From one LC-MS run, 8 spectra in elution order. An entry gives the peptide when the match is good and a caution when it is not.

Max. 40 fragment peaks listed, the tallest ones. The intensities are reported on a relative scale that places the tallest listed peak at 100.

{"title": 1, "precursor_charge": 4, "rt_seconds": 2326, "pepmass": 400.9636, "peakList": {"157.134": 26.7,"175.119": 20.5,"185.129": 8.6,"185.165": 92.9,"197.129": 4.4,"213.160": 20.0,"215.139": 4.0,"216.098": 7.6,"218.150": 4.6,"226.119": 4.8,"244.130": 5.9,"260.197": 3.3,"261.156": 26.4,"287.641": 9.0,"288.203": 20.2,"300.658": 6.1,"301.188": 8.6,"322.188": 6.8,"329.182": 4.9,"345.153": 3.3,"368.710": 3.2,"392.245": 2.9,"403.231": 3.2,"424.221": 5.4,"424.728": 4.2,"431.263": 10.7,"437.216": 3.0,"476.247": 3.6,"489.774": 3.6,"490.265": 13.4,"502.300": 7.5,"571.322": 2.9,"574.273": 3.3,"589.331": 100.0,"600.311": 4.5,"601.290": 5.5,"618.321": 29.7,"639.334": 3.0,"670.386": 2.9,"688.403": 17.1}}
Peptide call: KYTTELENH(+57.02)PLAK [less likely]; else SLSGSAKELTSHDLR [less likely]
Different peptides fit this precursor.
Peak annotations for the first candidate: y_2 = 218.15, y_6^2+ = 368.71, b_7-18^2+ = 424.22, b_4-18 = 476.25, y_8^2+ = 489.77

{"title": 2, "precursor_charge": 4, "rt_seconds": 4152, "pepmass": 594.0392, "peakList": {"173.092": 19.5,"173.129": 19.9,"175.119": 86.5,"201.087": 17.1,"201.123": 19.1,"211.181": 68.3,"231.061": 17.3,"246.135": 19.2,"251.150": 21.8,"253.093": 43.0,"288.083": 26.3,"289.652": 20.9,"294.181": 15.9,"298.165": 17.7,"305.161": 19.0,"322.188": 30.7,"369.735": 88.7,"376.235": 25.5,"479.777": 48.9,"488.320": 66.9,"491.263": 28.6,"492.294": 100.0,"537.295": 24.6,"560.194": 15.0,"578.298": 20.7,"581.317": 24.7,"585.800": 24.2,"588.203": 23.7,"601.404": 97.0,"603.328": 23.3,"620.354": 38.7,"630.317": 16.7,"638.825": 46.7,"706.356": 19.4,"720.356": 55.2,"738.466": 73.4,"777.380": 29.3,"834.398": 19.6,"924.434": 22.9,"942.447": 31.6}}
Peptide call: (+26.02)-VIHDSQNNYDREQQQGLFR [highly likely]
Peak annotations: y_1 = 175.12, a_2 = 211.18, b_4^2+ = 246.14, internal IH = 251.15, internal HD = 253.09, b_5^2+ = 289.65, y_2-17 = 305.16, y_2 = 322.19, b_3 = 376.24, b_4 = 491.26, y_4 = 492.29, b_5 = 578.30, y_9^2+ = 581.32, y_5-17 = 603.33, y_5 = 620.35, y_10-17^2+ = 630.32, y_10^2+ = 638.83, b_6 = 706.36, y_11^2+ = 720.36, y_12^2+ = 777.38, y_13^2+ = 834.40

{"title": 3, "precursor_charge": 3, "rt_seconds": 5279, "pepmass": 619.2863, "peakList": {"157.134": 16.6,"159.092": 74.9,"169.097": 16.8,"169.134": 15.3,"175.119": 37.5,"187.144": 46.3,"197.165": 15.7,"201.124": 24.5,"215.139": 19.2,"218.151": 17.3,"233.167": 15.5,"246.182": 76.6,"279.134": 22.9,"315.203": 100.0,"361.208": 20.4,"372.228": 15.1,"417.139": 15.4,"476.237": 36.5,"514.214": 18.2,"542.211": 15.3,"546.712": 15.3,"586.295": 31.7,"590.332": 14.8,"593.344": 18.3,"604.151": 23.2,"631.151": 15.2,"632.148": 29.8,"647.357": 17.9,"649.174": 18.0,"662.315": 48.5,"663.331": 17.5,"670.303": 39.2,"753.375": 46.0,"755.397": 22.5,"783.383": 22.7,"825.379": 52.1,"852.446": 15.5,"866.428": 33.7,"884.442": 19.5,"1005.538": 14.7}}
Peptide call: KITD(-18.01)DDLTM(+15.99)YWDDVK [less likely]; else KITDD(-18.01)DLTM(+15.99)YWDDVK [less likely]; else KITDDD(-18.01)LTM(+15.99)YWDDVK [less likely]; else KIT(-18.01)DDDLTM(+15.99)YWDDVK [less likely]
Localization is not certain.
Peak annotations for the first candidate: imm. W = 159.09, y_2 = 246.18, y_3 = 361.21, internal WDD = 417.14, y_4 = 476.24, y_5 = 662.32, b_6 = 670.30, a_7 = 755.40, b_7 = 783.38, y_6 = 825.38, b_8-18 = 866.43, b_8 = 884.44

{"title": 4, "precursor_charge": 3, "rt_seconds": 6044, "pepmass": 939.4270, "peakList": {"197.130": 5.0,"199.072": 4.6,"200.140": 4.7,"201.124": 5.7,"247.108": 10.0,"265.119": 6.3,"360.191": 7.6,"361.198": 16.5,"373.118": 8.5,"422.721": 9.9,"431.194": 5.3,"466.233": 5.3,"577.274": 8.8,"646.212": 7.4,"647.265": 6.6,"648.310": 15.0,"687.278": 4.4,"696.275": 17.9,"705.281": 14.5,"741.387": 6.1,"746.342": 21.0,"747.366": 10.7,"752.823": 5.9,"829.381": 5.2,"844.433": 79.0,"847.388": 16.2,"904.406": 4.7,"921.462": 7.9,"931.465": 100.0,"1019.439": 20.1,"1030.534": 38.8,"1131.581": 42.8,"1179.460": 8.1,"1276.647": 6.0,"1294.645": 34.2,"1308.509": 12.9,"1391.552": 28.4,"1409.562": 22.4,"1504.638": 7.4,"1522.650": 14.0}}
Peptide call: (+42.01)-KMETDVTGDC(+57.02)ETLYTVSPVASEWR [about even]
Peak annotations: internal PV = 197.13, internal VT = 201.12, internal YT-18 = 247.11, internal YT = 265.12, y_2 = 361.20, y_7^2+ = 422.72, b_3 = 431.19, y_8^2+ = 466.23, y_4 = 577.27, b_5 = 647.27, y_5 = 648.31, b_12-18^2+ = 696.28, b_12^2+ = 705.28, b_6 = 746.34, b_13-18^2+ = 752.82, b_7-18 = 829.38, y_7 = 844.43, b_7 = 847.39, b_8 = 904.41, y_8 = 931.47, b_9 = 1019.44, y_9 = 1030.53, y_10 = 1131.58, b_10 = 1179.46, y_11-18 = 1276.65, y_11 = 1294.65, b_11 = 1308.51, b_12-18 = 1391.55, b_12 = 1409.56, b_13-18 = 1504.64, b_13 = 1522.65

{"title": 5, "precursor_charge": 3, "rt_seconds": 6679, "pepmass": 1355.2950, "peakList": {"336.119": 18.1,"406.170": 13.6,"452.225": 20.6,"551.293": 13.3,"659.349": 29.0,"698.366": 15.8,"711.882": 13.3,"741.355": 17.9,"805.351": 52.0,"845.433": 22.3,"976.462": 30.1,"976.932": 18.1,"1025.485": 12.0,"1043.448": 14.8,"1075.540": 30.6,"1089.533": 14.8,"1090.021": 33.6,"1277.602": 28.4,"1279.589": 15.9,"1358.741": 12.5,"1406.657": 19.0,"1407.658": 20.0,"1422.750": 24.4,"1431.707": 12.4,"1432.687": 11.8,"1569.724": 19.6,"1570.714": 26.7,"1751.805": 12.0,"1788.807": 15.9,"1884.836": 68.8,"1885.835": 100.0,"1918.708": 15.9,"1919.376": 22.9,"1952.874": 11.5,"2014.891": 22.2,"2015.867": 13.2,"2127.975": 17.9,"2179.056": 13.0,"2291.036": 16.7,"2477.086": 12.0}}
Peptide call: IIYGDSTADTFKHHWYLEPSMYESDVMFFVYNR selected as M+2 [highly likely]
Peak annotations: internal YGD = 336.12, y_3 = 452.23, y_4 = 551.29, y_5 = 698.37, y_6 = 845.43, y_7 = 976.46, y_8 = 1075.54, b_18^2+ = 1089.53, y_10 = 1277.60, y_11 = 1406.66, y_11 M+1 = 1407.66, b_13-18 = 1431.71, b_13-17 = 1432.69, y_12 = 1569.72, y_12 M+1 = 1570.71, y_15 = 1884.84, y_15 M+1 = 1885.84

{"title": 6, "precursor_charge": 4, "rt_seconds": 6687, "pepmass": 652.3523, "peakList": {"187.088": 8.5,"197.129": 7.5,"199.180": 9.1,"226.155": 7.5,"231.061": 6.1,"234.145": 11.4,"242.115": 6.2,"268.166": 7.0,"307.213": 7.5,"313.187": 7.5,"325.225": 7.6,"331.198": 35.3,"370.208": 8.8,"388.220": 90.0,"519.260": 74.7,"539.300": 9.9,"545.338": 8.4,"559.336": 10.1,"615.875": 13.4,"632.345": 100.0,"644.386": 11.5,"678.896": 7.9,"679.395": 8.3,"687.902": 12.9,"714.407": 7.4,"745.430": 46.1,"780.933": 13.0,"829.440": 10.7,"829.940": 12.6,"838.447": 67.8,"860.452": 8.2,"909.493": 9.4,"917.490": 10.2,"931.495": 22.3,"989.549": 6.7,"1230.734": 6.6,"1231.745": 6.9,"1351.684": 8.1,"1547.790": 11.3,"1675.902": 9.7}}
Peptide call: KPVALLMH(+57.02)GLLGSADDWLLMGPSK [about even]; else KPVALLM(+57.02)HGLLGSADDWLLMGPSK [less likely]
Localization is not certain.
Peak annotations for the first candidate: internal PV = 197.13, b_2 = 226.16, internal DD = 231.06, y_2 = 234.15, internal GPS = 242.12, internal PVA = 268.17, b_3-18 = 307.21, y_3-18 = 313.19, b_3 = 325.23, y_3 = 331.20, y_4-18 = 370.21, y_4 = 388.22, y_5 = 519.26, b_10^2+ = 559.34, b_11^2+ = 615.88, y_6 = 632.35, b_12^2+ = 644.39, b_13-18^2+ = 678.90, b_13-17^2+ = 679.40, b_13^2+ = 687.90, y_7 = 745.43, b_15^2+ = 780.93, b_16-18^2+ = 829.44, b_16-17^2+ = 829.94, b_16^2+ = 838.45, b_11 = 1230.73, b_11 M+1 = 1231.75, b_16 = 1675.90

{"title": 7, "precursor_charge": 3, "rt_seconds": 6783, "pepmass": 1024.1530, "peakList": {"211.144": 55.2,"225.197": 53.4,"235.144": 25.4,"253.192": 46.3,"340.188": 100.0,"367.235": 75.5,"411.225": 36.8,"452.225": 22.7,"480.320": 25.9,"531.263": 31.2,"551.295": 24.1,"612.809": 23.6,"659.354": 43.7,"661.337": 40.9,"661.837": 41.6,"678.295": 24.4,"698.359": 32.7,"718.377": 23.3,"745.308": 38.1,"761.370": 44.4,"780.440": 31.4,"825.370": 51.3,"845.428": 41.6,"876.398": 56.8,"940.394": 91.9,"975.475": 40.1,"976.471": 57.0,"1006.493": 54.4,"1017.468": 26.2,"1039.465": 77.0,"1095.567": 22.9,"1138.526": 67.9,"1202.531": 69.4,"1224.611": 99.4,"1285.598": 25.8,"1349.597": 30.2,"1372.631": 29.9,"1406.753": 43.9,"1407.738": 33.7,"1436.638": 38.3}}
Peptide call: (+26.02)-LLNIKNDEEEPLEASFYVDFM(+15.99)NNQR [highly likely]
Peak annotations: internal PL = 211.14, a_2 = 225.20, b_2 = 253.19, internal EPL = 340.19, b_3 = 367.24, internal PLEA = 411.23, b_4 = 480.32, y_4 = 531.26, b_10^2+ = 612.81, b_11^2+ = 661.34, b_11^2+ M+1 = 661.84, y_5 = 678.30, y_6-64 = 761.37, y_6 = 825.37, y_7-64 = 876.40, y_7 = 940.39, y_8 = 1039.47, b_9 = 1095.57, y_9-64 = 1138.53, y_9 = 1202.53, b_10 = 1224.61, y_10-64 = 1285.60, y_10 = 1349.60, y_11-64 = 1372.63, y_11 = 1436.64

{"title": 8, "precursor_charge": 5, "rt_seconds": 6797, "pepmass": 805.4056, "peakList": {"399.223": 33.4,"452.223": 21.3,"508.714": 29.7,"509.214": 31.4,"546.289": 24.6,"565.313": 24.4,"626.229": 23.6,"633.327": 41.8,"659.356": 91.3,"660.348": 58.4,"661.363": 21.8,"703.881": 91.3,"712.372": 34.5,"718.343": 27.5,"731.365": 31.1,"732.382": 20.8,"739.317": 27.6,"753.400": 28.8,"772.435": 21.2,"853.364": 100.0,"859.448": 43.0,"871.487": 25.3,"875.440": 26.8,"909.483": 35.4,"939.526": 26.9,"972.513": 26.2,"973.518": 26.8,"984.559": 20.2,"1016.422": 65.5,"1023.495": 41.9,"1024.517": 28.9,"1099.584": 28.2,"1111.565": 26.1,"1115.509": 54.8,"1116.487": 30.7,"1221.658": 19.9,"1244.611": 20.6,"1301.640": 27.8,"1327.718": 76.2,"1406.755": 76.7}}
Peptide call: HVC(+57.02)NN(+0.98)LNYVISGINVYNQDADIVPVVMAHLPAGTSAR [about even]; else HVC(+57.02)N(+0.98)NLNYVISGINVYNQDADIVPVVMAHLPAGTSAR [about even]
Localization is not certain.
Peak annotations for the first candidate: internal ADIV = 399.22, b_8^2+ = 508.71, b_8^2+ M+1 = 509.21, b_5 = 626.23, y_7 = 659.36, y_14^2+ = 703.88, b_6 = 739.32, y_8 = 772.44, b_7 = 853.36, y_9 = 909.48, b_8 = 1016.42, y_20^2+ = 1024.52, y_11 = 1111.57, b_9 = 1115.51, y_14 = 1406.76

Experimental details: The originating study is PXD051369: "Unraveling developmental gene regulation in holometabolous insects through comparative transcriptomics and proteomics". Taxon: Bombyx mori. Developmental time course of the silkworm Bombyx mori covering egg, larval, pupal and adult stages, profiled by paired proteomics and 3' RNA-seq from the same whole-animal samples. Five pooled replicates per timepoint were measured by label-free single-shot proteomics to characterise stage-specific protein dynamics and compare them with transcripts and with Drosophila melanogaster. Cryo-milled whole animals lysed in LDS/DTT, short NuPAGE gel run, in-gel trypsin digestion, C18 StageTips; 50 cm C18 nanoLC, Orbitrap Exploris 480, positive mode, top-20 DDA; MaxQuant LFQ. Sample conditions: material: whole animal; time: egg, freshly laid (white); stage: egg. Protein cleavage by trypsin. The measurements used Orbitrap Exploris 480 as the mass spectrometer and HCD for fragmentation.